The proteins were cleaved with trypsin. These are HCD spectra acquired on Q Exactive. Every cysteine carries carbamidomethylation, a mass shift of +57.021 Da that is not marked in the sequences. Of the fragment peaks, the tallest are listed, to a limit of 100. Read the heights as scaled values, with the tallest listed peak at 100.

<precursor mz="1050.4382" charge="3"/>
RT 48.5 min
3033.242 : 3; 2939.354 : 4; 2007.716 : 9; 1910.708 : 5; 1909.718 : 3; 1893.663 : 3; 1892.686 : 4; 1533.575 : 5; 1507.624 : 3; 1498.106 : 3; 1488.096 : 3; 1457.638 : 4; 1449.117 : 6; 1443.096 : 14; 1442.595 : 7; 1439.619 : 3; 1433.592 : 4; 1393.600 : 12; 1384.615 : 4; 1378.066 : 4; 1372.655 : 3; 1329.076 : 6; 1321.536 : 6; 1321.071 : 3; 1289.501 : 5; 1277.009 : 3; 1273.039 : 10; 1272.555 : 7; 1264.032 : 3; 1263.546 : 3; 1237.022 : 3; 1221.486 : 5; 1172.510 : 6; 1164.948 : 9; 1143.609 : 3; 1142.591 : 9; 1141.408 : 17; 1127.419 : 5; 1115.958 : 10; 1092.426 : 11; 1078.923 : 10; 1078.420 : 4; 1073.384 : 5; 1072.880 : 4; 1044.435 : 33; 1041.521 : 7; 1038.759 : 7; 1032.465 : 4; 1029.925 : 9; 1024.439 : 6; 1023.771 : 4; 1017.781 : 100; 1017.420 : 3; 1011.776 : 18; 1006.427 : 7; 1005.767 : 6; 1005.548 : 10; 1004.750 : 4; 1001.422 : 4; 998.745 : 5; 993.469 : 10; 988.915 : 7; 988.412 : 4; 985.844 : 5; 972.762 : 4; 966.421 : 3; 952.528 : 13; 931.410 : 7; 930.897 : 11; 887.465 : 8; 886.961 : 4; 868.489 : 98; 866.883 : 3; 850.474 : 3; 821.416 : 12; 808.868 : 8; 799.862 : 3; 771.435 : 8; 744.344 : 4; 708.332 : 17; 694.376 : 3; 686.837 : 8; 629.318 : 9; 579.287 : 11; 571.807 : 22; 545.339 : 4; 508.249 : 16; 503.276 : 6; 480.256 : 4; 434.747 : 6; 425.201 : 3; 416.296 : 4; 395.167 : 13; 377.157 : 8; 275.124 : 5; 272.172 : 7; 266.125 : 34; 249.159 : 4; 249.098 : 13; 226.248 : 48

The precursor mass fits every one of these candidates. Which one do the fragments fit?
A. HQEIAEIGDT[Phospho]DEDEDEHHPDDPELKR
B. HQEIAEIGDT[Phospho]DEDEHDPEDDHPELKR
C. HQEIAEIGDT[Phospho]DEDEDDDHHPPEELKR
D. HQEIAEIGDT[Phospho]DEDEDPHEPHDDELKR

Best fit: C

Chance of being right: 99%
Fragment ions: y3 = 416.296, y4 = 545.339, y6 = 771.435, y7 = 868.489, y7++ = 434.747, y8 = 1005.548, y8++ = 503.276, y9 = 1142.591, y9++ = 571.807, y10++ = 629.318, y11 = 1372.655, y11++ = 686.837, y12++ = 744.344, y13++ = 808.868, y15++ = 930.897, y16++ = 988.412, y17++ = 1078.923, y19++ = 1164.948, y20++ = 1221.486, y22++ = 1321.536, y23++ = 1378.066, y24++ = 1442.595, y25+++ = 1004.750, b2 = 266.125, b3 = 395.167, b4 = 508.249, b5 = 579.287, b6 = 708.332, b7 = 821.416, b9 = 993.469, b11 = 1289.501, b13 = 1533.575, b16 = 1892.686, b17 = 2007.716, b18++ = 1072.880, b19++ = 1141.408, b25++ = 1488.096, y7-H2O = 850.474, y13-H2O++ = 799.862, y17-H3PO4++ = 1029.925, y18-H2O++ = 1127.419, y19-H3PO4++ = 1115.958, y20-H3PO4++ = 1172.510, y21-H3PO4++ = 1237.022, y21-H2O++ = 1277.009, y22-H3PO4++ = 1272.555, y23-H3PO4++ = 1329.076, y24-H3PO4++ = 1393.600, y24-H2O++ = 1433.592, y25-H3PO4++ = 1457.638, y25-NH3++ = 1498.106, b2-NH3 = 249.098, b3-H2O = 377.157, b17-H3PO4 = 1909.718, b19-H3PO4++ = 1092.426, a4 = 480.256, p-H3PO4+++ = 1017.781, p-H2O+++ = 1044.435, internal HH = 275.124, internal PPEELK = 694.376, y16++ isotope = 988.915, b18++ isotope = 1073.384, y24++ isotope = 1443.096, b17-H3PO4 isotope = 1910.708